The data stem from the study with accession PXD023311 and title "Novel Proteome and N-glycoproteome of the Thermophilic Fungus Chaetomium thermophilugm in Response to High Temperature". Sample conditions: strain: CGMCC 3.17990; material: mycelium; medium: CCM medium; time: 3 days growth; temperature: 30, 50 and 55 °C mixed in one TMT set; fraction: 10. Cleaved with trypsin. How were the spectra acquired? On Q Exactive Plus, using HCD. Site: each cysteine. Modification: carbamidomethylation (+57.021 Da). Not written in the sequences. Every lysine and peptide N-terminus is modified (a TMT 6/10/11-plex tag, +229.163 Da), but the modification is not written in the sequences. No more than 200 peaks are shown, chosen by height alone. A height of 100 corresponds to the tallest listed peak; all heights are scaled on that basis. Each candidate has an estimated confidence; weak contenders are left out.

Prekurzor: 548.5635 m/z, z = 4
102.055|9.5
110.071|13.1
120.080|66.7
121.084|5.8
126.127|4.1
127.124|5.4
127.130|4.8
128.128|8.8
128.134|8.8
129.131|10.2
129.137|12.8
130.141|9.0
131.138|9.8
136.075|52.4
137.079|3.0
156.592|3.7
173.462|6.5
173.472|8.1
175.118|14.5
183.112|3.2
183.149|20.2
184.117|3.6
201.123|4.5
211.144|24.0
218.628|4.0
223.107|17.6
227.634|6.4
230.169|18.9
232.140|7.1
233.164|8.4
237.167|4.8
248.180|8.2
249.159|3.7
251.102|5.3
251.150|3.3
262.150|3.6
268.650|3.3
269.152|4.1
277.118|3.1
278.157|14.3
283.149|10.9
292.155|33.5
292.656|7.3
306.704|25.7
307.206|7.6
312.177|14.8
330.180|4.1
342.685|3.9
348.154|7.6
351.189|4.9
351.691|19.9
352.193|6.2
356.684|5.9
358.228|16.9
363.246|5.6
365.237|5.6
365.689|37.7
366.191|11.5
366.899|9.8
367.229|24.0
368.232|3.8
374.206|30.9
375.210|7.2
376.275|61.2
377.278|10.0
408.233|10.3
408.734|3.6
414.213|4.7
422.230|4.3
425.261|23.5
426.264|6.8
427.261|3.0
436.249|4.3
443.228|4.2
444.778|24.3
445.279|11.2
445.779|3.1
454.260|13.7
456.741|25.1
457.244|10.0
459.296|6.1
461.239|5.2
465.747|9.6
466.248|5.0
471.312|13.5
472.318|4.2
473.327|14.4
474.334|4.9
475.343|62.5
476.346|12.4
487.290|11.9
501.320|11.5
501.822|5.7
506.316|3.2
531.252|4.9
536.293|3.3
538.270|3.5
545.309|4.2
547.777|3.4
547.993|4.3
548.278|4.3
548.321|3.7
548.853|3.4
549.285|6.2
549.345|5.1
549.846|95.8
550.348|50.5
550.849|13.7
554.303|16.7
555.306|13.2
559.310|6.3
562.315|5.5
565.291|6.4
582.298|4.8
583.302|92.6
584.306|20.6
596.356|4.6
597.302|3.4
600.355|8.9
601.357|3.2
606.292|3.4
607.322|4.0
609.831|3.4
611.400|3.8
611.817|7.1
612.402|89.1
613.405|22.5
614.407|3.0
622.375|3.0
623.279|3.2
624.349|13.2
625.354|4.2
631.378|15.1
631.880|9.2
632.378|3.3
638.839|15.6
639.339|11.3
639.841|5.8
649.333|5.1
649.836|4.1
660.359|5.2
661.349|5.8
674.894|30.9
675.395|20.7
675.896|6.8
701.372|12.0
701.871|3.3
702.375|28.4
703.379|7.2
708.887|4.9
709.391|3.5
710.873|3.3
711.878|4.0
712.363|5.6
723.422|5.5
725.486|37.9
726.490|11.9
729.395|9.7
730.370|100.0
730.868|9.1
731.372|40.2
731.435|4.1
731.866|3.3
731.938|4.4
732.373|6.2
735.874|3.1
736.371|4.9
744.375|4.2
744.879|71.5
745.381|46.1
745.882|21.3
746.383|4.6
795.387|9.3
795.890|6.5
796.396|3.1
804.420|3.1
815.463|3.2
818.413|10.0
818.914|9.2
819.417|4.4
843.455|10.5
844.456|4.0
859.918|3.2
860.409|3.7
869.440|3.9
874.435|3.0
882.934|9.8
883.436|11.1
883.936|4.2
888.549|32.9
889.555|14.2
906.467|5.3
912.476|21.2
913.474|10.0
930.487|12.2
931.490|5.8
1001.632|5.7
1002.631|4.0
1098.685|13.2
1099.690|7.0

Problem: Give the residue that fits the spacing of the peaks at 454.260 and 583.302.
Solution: The distance between the peaks is 129.042, which fits the residue mass of glutamate (E), 129.043.

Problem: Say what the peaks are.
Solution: 376.28 = y(1) +K; 475.34 = y(2) +V; 612.40 = y(3) +H; 306.70 = y(3)++; 725.49 = y(4) +L; 363.25 = y(4)++; 888.55 = y(5) +Y; 444.78 = y(5)++; 1001.63 = y(6) +I; 501.32 = y(6)++; 1098.69 = y(7) +P; 366.90 = y(7)+++; 631.38 = y(8)++ +Y; 674.89 = y(9)++ +S; 731.44 = y(10)++ +I; 367.23 = b(1) +H; 184.12 = b(1)++; 454.26 = b(2) +S; 227.63 = b(2)++; 583.30 = b(3) +E; 292.16 = b(3)++; 730.37 = b(4) +F; 365.69 = b(4)++; 843.46 = b(5) +I; 422.23 = b(5)++; 930.49 = b(6) +S; 465.75 = b(6)++; 436.25 = b(2)-H2O; 218.63 = b(2)-H2O++; 565.29 = b(3)-H2O; 283.15 = b(3)-H2O++; 712.36 = b(4)-H2O; 356.68 = b(4)-H2O++; 912.48 = b(6)-H2O; 456.74 = b(6)-H2O++; 538.27 = b(7)-H2O++; 702.38 = a(4); 815.46 = a(5); 183.11 = IS-H2O internal; 183.15 = PI-CO internal; 201.12 = IS internal; 211.14 = PI internal; 223.11 = SY-CO internal; 251.10 = SY internal; 251.15 = LH internal; 277.12 = EF internal; 348.15 = SYP internal; 374.21 = YPI internal; 414.21 = YLH internal; 461.24 = ISYP internal; 487.29 = PIYL internal; 624.35 = PIYLH internal; 723.42 = PIYLHV internal; 102.06 = Imm-E; 110.07 = Imm-H; 120.08 = Imm-F; 136.08 = Imm-Y; 230.17 = cleaved tag; 126.13 = tag reporter; 127.12 = tag reporter; 127.13 = tag reporter; 128.13 = tag reporter; 128.13 = tag reporter; 129.13 = tag reporter; 129.14 = tag reporter; 130.14 = tag reporter; 131.14 = tag reporter; 121.08 = Imm-F iso1; 137.08 = Imm-Y iso1; 292.66 = b(3)++ iso1; 307.21 = y(3)++ iso1; 366.19 = b(4)++ iso1; 368.23 = b(1) iso1; 375.21 = YPI internal iso1; 377.28 = y(1) iso1; 445.28 = y(5)++ iso1; 445.78 = y(5)++ iso2; 457.24 = b(6)-H2O++ iso1; 466.25 = b(6)++ iso1; 476.35 = y(2) iso1; 501.82 = y(6)++ iso1; 584.31 = b(3) iso1; 613.41 = y(3) iso1; 614.41 = y(3) iso2; 625.35 = PIYLH internal iso1; 631.88 = y(8)++ iso1; 632.38 = y(8)++ iso2; 675.40 = y(9)++ iso1; 675.90 = y(9)++ iso2; 703.38 = a(4) iso1; 726.49 = y(4) iso1; 731.37 = b(4) iso1; 731.94 = y(10)++ iso1; 844.46 = b(5) iso1; 889.56 = y(5) iso1; 913.47 = b(6)-H2O iso1; 931.49 = b(6) iso1; 1002.63 = y(6) iso1; 1099.69 = y(7) iso1

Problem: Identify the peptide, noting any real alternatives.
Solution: {"HSEFISYPIYLHVK": "confident, 99%"}
Probably co-isolated: QLEEYLRDPDFEIHR, charge 4, m/z 548.03; its peaks: 175.12 = y(1); 312.18 = y(2); 425.26 = y(3); 471.31 = b(2); 554.30 = y(4); 600.36 = b(3); 701.37 = y(5); 729.40 = b(4)